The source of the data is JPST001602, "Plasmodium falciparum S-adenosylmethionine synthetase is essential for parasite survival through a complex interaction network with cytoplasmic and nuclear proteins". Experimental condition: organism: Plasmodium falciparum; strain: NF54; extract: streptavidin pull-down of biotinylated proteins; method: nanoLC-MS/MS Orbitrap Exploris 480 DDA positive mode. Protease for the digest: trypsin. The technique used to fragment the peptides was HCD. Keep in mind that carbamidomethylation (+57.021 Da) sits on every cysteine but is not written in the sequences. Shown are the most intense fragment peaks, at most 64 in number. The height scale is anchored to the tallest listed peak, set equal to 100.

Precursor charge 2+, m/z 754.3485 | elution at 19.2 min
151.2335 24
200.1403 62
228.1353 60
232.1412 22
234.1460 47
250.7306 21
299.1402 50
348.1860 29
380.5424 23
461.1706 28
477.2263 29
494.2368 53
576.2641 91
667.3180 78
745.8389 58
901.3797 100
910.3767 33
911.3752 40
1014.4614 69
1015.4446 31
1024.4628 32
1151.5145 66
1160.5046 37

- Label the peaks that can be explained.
  234.1460: y2
348.1860: y3
477.2263: y4
901.3797: y7
1014.4614: y8
1151.5145: y9
576.2641: y9^2
228.1353: b2
494.2368: b4
1160.5046: b9
200.1403: a2
745.8389: prec-17^2

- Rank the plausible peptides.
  {"NLEHLCTYENSK": 0.99}